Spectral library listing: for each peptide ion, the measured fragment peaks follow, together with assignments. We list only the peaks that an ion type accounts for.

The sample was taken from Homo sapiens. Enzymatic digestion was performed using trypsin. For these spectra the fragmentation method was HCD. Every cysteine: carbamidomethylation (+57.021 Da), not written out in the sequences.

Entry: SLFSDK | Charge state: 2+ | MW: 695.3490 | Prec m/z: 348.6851
Ion m/z	I(rel)	ion
120.0820	13	imm. F
129.1034	9	y1-H2O
130.0875	5	y1-NH3
147.1140	13	y1
173.1299	100	a2
201.1250	10	b2
207.1145	3	int(FS-CO)
235.1092	2	int(FS)
244.1309	4	y2-H2O
245.1145	1	y2-NH3
248.6245	1	y4++
262.1418	20	y2
331.1634	3	y3-H2O
478.2336	9	y4-H2O
496.2443	68	y4
609.3289	3	y5
$$$$
How sure: 90%

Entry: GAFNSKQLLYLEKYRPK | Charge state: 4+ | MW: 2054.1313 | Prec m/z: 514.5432
Ion m/z	I(rel)	ion
120.0815	100	imm. F
129.0665	58	b2
129.1029	39	y1-H2O
136.0763	17	imm. Y
216.1351	10	int(SK)
244.1659	11	y2
249.1606	11	int(LY-CO)
262.1194	27	int(FN)
276.1360	7	b3
277.1561	9	int(LY)
548.8134	28	y8++
555.9989	7	y13+++
563.3333	34	y4
594.0115	15	y14+++
643.0341	58	y15+++
661.8983	13	y10++
691.4270	18	y5
717.4169	7	y11-NH3++
725.9277	15	y11++
733.3646	14	b7
820.4702	25	y6
833.4901	9	y13++
846.4532	8	b8
933.5543	11	y7
$$$$
How sure: 99%

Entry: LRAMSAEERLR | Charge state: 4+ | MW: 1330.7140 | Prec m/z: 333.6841
Ion m/z	I(rel)	ion
131.0812	11	int(SA-CO)
159.0760	6	int(SA)
175.1185	14	y1
222.6561	6	y3++
253.1650	25	b2-NH3
270.1914	21	b2
287.1761	29	y4++
313.2329	11	a3
341.2285	28	b3
342.6923	6	y5-H2O++
343.1866	4	y5-NH3++
351.6966	18	y5++
387.2156	35	y6++
406.8824	17	y10+++
421.7256	9	y7-H2O++
430.7314	100	y7++
472.2679	8	b4
496.2523	6	y8++
556.3187	10	y4-NH3
685.3579	10	y5-NH3
$$$$
How sure: 99%